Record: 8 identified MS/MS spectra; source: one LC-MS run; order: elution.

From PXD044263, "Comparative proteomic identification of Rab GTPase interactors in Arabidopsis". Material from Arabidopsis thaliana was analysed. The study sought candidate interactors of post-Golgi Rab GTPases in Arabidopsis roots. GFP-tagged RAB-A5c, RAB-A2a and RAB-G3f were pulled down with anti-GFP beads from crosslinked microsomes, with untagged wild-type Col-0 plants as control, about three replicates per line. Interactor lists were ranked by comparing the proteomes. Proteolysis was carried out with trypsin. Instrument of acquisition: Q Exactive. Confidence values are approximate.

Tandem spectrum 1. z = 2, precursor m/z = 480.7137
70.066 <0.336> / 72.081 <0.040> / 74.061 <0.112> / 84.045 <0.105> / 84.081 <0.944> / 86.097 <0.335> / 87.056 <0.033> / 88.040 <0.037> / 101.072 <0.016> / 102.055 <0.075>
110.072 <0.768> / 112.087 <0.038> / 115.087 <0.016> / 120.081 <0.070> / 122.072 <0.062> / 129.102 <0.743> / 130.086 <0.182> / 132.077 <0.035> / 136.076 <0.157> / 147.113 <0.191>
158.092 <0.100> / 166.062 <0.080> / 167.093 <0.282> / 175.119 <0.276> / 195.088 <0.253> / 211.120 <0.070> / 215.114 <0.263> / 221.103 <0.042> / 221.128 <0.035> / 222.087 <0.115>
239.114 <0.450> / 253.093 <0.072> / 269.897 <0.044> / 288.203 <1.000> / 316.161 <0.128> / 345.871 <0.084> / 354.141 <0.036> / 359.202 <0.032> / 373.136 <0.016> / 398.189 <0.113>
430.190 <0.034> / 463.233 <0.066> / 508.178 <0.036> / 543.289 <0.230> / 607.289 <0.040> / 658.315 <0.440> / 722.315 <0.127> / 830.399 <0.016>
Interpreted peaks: 175.119 is y1; 288.203 is y2; 607.289 is y5; 722.315 is y6; 430.190 is y7++; 239.114 is b2; 354.141 is b3; 158.092 is y1-NH3; 543.289 is y5-CH4SO; 658.315 is y6-CH4SO; 398.189 is y7-CH4SO++; 221.103 is b2-H2O; 74.061 is a1; 211.120 is a2; 86.097 is L/I immonium; 88.040 is D immonium; 110.072 is H immonium; 112.087 is R-NH3 immonium
Plausible peptides: {"THDGM[+15.9949]DLR": "secure, 99%"}
Modifications: oxidation on M5
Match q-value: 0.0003

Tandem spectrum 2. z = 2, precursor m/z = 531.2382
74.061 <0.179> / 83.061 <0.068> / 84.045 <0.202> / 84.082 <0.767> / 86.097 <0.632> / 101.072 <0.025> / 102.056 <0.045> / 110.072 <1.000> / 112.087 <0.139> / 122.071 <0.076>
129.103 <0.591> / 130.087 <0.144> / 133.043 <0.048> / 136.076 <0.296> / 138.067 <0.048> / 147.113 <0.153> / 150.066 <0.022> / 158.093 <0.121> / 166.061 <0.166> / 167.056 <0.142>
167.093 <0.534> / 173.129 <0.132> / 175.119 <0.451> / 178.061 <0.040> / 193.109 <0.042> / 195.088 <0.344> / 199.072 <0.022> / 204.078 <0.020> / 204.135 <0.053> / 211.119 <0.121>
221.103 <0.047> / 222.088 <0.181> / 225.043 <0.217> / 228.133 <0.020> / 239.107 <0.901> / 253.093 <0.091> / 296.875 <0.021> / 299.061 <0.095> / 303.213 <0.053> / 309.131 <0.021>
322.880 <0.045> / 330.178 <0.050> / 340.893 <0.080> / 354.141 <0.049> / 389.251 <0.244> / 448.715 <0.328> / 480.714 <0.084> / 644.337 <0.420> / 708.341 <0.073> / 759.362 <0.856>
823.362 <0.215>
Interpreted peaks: 175.119 is y1; 389.251 is y3; 708.341 is y6; 823.362 is y7; 480.714 is y8++; 354.141 is b3; 158.093 is y1-NH3; 644.337 is y6-CH4SO; 759.362 is y7-CH4SO; 448.715 is y8-CH4SO++; 221.103 is b2-H2O; 74.061 is a1; 211.119 is a2; 86.097 is L/I immonium; 110.072 is H immonium; 112.087 is R-NH3 immonium
Plausible peptides: {"THDGM[+15.9949]DLTR": "secure, 99%"}
Modifications: oxidation on M5
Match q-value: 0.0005

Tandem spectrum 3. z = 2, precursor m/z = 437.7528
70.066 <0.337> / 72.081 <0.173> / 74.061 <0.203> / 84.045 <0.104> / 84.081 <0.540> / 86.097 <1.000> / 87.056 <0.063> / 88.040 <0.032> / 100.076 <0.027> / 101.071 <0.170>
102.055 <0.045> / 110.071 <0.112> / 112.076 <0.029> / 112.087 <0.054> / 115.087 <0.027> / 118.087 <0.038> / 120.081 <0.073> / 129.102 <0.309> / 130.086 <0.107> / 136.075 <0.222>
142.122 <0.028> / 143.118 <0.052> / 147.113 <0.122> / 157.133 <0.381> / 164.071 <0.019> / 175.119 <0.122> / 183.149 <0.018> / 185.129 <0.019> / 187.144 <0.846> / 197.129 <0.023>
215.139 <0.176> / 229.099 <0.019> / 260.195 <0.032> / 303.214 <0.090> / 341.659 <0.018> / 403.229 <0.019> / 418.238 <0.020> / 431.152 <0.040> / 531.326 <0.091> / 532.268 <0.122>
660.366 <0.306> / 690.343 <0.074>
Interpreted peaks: 147.113 is y1; 303.214 is y2; 418.238 is y3; 531.326 is y4; 660.366 is y5; 215.139 is b2; 129.102 is y1-H2O; 130.086 is y1-NH3; 197.129 is b2-H2O; 74.061 is a1; 187.144 is a2; 84.045 is E-H2O immonium; 84.081 is K-NH3 immonium; 86.097 is L/I immonium; 88.040 is D immonium; 102.055 is E immonium; 112.087 is R-NH3 immonium
Plausible peptides: {"TLEIDRK": "secure, 99%"}
Modifications: none
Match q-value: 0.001

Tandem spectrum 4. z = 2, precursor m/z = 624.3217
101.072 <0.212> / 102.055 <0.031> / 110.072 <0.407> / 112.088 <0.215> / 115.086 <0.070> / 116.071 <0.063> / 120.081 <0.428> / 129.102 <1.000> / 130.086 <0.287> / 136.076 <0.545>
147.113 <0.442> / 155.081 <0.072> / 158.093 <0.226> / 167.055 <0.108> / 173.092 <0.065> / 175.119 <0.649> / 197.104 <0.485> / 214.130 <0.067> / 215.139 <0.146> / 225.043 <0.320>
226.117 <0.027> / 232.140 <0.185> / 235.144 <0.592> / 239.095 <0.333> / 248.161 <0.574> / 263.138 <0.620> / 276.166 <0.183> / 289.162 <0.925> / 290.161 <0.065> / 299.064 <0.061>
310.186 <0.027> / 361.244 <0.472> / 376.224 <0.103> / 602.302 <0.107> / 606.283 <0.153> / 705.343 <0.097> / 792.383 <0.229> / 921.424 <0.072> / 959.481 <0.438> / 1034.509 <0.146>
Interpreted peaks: 175.119 is y1; 232.140 is y2; 289.162 is y3; 606.283 is y6; 792.383 is y8; 921.424 is y9; 1034.509 is y10; 214.130 is b2; 959.481 is b9; 158.093 is y1-NH3; 197.104 is b2-NH3; 310.186 is b3-NH3; 102.055 is E immonium; 112.088 is R-NH3 immonium
Plausible peptides: {"GRLESVTTDGGR": "secure, 99%"}
Modifications: none
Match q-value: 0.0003

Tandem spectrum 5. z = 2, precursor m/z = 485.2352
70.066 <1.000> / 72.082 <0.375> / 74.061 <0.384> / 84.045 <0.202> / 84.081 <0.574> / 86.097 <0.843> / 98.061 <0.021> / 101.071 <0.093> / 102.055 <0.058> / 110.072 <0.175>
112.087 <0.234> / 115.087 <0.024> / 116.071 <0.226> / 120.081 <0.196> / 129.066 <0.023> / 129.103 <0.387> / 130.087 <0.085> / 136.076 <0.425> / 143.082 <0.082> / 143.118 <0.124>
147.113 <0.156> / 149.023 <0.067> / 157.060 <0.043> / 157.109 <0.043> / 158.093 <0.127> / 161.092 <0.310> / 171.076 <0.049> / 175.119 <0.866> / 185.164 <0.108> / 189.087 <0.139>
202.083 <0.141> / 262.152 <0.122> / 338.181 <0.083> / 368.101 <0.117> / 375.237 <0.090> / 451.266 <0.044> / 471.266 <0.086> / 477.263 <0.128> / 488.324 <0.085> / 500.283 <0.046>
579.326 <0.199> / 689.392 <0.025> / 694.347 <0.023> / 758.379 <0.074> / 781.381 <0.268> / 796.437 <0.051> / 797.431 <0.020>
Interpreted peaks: 175.119 is y1; 338.181 is y2; 451.266 is y3; 579.326 is y4; 694.347 is y5; 781.381 is y6; 189.087 is b2; 157.109 is y1-H2O; 158.093 is y1-NH3; 171.076 is b2-H2O; 74.061 is a1; 161.092 is a2; 84.045 is Q-NH3 immonium; 86.097 is L/I immonium; 101.071 is Q immonium; 112.087 is R-NH3 immonium; 136.076 is Y immonium
Plausible peptides: {"TSSDQLYR": "secure, 99%"}
Modifications: none
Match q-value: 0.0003

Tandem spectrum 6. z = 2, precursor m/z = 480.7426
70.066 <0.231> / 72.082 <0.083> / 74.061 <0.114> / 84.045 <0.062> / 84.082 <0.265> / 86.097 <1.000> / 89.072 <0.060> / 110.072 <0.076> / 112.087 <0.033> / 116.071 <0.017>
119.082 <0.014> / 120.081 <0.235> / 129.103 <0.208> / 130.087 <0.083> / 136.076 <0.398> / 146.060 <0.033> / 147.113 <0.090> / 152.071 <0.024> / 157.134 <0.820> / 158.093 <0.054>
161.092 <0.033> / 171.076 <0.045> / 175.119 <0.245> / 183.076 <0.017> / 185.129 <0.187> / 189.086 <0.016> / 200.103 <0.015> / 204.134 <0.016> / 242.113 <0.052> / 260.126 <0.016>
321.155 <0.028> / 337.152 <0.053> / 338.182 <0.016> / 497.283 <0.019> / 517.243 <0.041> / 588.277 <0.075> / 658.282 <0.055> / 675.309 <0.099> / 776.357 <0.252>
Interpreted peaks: 175.119 is y1; 338.182 is y2; 588.277 is y4; 675.309 is y5; 776.357 is y6; 185.129 is b2; 158.093 is y1-NH3; 321.155 is y2-NH3; 658.282 is y5-NH3; 157.134 is a2; 161.092 is internal TS-CO; 171.076 is internal TS-H2O; 189.086 is internal TS; 74.061 is T immonium; 86.097 is L/I immonium; 112.087 is R-NH3 immonium; 136.076 is Y immonium
Plausible peptides: {"AITSSYYR": "secure, 99%"}
Modifications: none
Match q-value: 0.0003

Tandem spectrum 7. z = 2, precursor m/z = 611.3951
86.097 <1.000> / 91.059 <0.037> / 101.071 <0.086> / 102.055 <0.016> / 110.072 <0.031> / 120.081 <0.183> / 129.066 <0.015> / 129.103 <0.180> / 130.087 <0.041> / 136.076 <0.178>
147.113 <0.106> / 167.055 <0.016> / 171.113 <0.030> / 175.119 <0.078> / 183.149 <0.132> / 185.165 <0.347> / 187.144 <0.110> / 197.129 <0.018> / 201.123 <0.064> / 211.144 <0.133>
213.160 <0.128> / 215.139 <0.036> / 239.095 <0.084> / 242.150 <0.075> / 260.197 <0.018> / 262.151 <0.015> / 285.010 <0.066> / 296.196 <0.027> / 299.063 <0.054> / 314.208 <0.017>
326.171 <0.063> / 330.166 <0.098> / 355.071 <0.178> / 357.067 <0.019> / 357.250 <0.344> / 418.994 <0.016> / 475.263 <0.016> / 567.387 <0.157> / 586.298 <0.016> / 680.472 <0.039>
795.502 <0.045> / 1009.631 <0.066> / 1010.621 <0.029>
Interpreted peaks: 147.113 is y1; 260.197 is y2; 357.250 is y3; 567.387 is y5; 680.472 is y6; 795.502 is y7; 1009.631 is y9; 213.160 is b2; 314.208 is b3; 129.103 is y1-H2O; 130.087 is y1-NH3; 296.196 is b3-H2O; 185.165 is a2; 183.149 is internal IP-CO; 187.144 is internal TL-CO; 197.129 is internal TL-H2O; 201.123 is internal VT; 211.144 is internal IP; 215.139 is internal TL; 326.171 is internal DIP; 330.166 is internal TLD; 86.097 is L/I immonium
Plausible peptides: {"IVTLDIPLPLK": "secure, 99%"}
Modifications: none
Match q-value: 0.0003

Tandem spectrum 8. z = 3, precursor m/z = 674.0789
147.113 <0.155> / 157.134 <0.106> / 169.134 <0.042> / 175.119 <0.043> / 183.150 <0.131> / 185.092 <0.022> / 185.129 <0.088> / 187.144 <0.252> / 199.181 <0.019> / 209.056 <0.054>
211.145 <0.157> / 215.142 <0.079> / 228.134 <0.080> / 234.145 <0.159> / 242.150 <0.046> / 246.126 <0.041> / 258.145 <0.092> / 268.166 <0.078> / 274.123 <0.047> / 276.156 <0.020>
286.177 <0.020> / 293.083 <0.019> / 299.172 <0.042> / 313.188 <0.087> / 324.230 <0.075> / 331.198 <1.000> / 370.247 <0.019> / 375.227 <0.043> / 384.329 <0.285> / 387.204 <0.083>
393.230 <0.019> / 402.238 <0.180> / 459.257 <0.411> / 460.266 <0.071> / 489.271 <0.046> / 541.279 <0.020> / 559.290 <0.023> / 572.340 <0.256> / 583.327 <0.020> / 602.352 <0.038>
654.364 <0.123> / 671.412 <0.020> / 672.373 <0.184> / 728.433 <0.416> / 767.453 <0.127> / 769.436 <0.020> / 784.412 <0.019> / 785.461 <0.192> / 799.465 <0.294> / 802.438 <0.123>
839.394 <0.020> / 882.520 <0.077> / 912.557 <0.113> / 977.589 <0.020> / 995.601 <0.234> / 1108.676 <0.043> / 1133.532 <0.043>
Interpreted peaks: 147.113 is y1; 234.145 is y2; 331.198 is y3; 402.238 is y4; 459.257 is y5; 572.340 is y6; 671.412 is y7; 728.433 is y8; 799.465 is y9; 912.557 is y10; 185.129 is b2; 286.177 is b3; 559.290 is b5; 672.373 is b6; 785.461 is b7; 882.520 is b8; 995.601 is b9; 1108.676 is b10; 313.188 is y3-H2O; 268.166 is b3-H2O; 541.279 is b5-H2O; 654.364 is b6-H2O; 767.453 is b7-H2O; 977.589 is b9-H2O; 157.134 is a2; 183.150 is internal LP-CO; 185.092 is internal PS; 187.144 is internal TL-CO; 211.145 is internal LP; 215.142 is internal TL; 228.134 is internal AGV; 242.150 is internal LAG; 246.126 is internal LC[+57.0215]-CO; 274.123 is internal LC[+57.0215]; 324.230 is internal ILP; 387.204 is internal LC[+57.0215]I
Plausible peptides: {"LATLC[+57.0215]ILPLLLAGVLGAPSK": "secure, 99%"}
Modifications: carbamidomethylation on C5
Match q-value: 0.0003